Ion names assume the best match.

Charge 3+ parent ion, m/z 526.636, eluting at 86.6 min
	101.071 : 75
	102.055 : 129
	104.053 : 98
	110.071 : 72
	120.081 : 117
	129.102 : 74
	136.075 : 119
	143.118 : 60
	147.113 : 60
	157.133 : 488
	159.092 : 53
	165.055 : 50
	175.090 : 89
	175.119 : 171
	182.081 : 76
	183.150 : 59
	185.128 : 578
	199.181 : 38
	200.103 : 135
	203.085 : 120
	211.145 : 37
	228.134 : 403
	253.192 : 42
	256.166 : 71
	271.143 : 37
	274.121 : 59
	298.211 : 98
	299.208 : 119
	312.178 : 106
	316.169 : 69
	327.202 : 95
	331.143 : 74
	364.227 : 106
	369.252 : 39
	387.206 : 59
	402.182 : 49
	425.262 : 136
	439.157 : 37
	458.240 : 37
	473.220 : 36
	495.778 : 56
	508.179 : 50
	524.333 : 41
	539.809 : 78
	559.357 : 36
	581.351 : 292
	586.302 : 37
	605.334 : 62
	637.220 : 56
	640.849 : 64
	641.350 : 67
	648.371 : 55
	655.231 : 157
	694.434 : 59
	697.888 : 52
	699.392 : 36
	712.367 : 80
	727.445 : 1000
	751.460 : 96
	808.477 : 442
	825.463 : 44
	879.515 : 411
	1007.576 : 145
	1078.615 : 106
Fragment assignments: 101.071 -> imm Q, 104.053 -> imm M, 110.071 -> imm H, 157.133 -> a2+, 175.090 -> int(AM-CO), 175.119 -> y1+, 185.128 -> b2+, 200.103 -> int(AQ), 203.085 -> int(AM), 256.166 -> int(AIA), 271.143 -> int(AQA), 274.121 -> int(AMA), 298.211 -> b3+, 312.178 -> y2+, 316.169 -> int(IAM), 331.143 -> int(MAQ), 369.252 -> b4+, 387.206 -> int(AIAM), 402.182 -> int(AMAQ), 425.262 -> y3+, 495.778 -> y10-NH3++, 524.333 -> y4+, 539.809 -> y11++, 581.351 -> y5+, 605.334 -> y12++, 640.849 -> y13++, 641.350 -> y13++ isotope, 694.434 -> y6+, 699.392 -> b7+, 751.460 -> y7+, 808.477 -> y8+, 879.515 -> y9+, 1007.576 -> y10+, 1078.615 -> y11+
Peptide candidates:
- LAIAMAQAGGLGVIHR, 99%
Modifications: none
Molecular formula: C69H120N22O18S
Share of listed intensity explained: 58%
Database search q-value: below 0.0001
Stretches of unproven order: L1-A2
Looks chimeric with: GGLVPAAIISR (2+), giving 228.134 -> b3+, 327.202 -> b4+, 559.357 -> y5+, 727.445 -> y7+

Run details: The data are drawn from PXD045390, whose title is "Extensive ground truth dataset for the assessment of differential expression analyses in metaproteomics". The protein sample was treated with trypsin for digestion. MS2 spectra: HCD, acquired on Orbitrap Exploris 480.